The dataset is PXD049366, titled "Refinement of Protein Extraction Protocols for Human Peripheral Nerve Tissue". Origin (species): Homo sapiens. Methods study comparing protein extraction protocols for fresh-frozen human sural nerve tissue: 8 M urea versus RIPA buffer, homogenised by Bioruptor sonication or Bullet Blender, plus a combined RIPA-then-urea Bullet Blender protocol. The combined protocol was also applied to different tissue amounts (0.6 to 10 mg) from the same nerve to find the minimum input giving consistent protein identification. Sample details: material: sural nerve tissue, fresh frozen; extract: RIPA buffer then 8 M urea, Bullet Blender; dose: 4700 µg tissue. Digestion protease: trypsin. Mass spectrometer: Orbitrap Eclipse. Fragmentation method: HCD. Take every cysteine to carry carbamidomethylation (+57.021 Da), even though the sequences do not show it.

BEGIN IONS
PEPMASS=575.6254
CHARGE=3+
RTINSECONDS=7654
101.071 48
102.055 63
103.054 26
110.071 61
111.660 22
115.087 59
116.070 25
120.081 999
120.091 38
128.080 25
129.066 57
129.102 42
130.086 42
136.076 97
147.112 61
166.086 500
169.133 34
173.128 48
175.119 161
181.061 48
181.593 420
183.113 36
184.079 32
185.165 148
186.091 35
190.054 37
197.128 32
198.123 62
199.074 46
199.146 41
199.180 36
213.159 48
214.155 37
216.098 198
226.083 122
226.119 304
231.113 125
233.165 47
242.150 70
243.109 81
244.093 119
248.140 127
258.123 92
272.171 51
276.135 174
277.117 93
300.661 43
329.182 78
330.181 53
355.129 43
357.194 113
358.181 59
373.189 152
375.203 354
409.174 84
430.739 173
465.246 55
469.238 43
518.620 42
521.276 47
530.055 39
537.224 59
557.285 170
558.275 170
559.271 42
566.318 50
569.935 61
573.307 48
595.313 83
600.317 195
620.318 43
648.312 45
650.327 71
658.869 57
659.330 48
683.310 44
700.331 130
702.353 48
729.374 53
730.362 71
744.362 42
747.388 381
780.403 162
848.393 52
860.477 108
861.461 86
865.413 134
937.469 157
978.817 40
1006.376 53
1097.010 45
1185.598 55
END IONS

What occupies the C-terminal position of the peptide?
Residue: phenylalanine (F).

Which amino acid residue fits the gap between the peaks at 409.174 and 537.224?
The peaks are 128.050 apart, matching glutamine (Q) with residue mass 128.059.

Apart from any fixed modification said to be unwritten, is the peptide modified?
Modifications to report: none.

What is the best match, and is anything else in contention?
QFVPQFISQLQNEF (0.99)

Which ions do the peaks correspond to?
101.071 a1; 102.055 immonium E; 120.081 immonium F; 166.086 y1; 169.133 internal-VP-CO; 197.128 internal-VP; 198.123 internal-PQ-CO; 214.155 internal-QL-CO; 216.098 internal-SQ; 226.083 internal-NE-H2O; 226.119 internal-PQ; 242.150 internal-QL; 243.109 internal-QN; 244.093 internal-NE; 248.140 a2; 258.123 b2-H2O; 276.135 b2; 277.117 y2-H2O; 329.182 internal-ISQ; 357.194 b3-H2O; 358.181 b3-NH3; 373.189 internal-PQF; 375.203 b3; 409.174 y3; 537.224 y4; 573.307 internal-PQFIS; 600.317 b5; 650.327 y5; 729.374 b6-H2O; 730.362 b6-NH3; 747.388 b6; 848.393 y7-NH3; 860.477 b7; 865.413 y7

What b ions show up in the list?
b2, b3, b5, b6 and b7.

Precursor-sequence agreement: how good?
Expected m/z 575.6263; deviation -1.5 ppm.

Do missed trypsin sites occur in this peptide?
No missed cleavages.

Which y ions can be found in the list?
y1, y3, y4, y5 and y7.